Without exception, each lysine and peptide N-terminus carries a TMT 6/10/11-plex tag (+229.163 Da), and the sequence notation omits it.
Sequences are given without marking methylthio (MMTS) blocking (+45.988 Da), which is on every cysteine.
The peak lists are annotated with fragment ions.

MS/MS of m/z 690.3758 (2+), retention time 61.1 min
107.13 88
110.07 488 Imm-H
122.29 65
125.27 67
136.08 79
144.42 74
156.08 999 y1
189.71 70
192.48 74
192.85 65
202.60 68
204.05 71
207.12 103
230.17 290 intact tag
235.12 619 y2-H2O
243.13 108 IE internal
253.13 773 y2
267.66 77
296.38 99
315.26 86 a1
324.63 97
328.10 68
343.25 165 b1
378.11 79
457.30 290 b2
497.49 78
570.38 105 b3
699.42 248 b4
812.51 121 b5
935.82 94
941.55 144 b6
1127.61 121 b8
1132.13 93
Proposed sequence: LNIELEADPH
Estimated confidence: confident
Mods: only the fixed ones; Formula: C58[13C]4H99N14[15N]O20; Precursor mass error: +5.4 ppm; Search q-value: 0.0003; Measured neutral mass: 1378.737 Da

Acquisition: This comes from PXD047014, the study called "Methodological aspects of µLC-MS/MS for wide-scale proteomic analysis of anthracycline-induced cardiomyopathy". Sampled organism(s): Oryctolagus cuniculus. Sample details: strain: New Zealand White; material: left ventricular myocardium; tmt channels: daunorubicin-treated and saline control, 3 animals each. Enzyme: trypsin. The fragmentation method was HCD, and the measurements were made on Q Exactive.